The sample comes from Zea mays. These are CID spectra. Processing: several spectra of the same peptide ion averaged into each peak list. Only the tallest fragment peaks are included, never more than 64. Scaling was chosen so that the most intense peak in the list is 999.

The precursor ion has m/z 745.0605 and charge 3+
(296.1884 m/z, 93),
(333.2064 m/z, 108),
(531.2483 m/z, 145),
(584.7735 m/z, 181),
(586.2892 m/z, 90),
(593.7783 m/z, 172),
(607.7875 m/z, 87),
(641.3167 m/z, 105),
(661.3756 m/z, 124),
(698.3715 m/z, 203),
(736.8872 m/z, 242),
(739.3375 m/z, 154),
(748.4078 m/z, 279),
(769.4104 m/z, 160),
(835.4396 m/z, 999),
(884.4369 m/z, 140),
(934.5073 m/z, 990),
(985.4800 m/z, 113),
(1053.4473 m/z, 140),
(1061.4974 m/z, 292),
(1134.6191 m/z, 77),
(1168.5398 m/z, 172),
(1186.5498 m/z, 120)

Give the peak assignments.
333.2064: y3, 661.3756: y6, 748.4078: y7, 835.4396: y8, 934.5073: y9, 1134.6191: y11, 698.3715: b7, 769.4104: b8, 884.4369: b9, 985.4800: b10, 1186.5498: b12, 1168.5398: b12-H2O

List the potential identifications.
#1 IAQGSQIADTNSIVSSQTVSVK	very strong

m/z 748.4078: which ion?
The signal at m/z 748.4078 corresponds to y7, namely the last 7 residues (SQTVSVK), charge 1+.